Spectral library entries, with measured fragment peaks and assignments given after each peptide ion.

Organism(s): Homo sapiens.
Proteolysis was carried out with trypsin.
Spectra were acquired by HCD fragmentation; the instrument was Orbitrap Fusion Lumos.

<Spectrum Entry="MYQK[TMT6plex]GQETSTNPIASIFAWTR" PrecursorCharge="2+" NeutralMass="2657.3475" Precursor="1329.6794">
<mz>111.877 114.785 116.177 147.739 175.119 178.329 230.170 237.148 492.581 533.284 680.350 752.428 780.430 793.432 837.438 880.466 951.509 965.518 1094.557 1118.602 1161.640 1174.103 1182.631 1275.691 1304.332 1320.686 1497.709 1564.841</mz>
<intensity>7 8 7 12 23 100 42 11 11 18 19 17 24 17 12 20 33 25 23 40 46 16 39 18 13 16 25 16</intensity>
<assignment>"" "" "" "" "y1" "" "whole tag" "" "" "y4" "y5" "" "b4" "y6" "b5" "y7" "y8" "b6" "b7" "y18++" "y10" "y19-NH3++" "y19++" "y11" "" "precursor-H2O++" "b11" "y14"</assignment>
</Spectrum>
Certainty: near certain